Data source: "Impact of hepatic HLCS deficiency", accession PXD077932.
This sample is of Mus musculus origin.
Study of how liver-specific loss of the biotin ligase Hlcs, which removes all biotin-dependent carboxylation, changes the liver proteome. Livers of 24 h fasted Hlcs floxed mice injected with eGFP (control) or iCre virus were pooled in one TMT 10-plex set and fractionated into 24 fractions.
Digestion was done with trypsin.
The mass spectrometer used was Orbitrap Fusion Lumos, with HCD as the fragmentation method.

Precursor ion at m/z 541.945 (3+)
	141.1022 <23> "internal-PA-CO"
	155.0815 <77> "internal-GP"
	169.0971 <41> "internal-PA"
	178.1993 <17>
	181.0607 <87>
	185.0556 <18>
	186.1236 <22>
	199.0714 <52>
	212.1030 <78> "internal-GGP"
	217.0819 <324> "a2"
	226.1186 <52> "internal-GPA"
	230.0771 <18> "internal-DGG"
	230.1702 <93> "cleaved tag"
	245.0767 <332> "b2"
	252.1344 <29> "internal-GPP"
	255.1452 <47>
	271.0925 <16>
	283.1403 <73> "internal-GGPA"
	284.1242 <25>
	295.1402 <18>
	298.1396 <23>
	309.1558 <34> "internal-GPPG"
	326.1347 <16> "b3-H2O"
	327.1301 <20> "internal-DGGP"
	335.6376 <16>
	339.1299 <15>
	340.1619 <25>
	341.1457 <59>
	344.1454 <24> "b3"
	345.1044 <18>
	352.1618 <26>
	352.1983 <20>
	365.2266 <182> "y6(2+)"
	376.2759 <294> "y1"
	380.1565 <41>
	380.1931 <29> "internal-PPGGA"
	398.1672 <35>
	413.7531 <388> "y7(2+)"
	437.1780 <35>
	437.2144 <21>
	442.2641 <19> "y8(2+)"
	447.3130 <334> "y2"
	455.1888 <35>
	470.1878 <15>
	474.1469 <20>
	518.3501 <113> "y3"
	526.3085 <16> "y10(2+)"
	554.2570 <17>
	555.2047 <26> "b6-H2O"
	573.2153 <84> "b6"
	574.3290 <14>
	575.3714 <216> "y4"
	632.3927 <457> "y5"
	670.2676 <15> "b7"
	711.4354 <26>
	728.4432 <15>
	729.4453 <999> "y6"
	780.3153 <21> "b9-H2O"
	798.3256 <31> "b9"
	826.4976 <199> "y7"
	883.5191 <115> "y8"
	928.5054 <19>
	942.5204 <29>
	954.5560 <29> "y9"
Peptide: DEVDGGPAGPPGGAAK[TMT6plex]
Match confidence: 99%
Matched intensity: 85%; Protein match: Cell cycle control protein 50A (Tmem30a, Q8VEK0); Protein's organism: Mus musculus; Neutral mass: 1622.813 Da; Order not fixed by the main ion series: D1-E2, D4-G6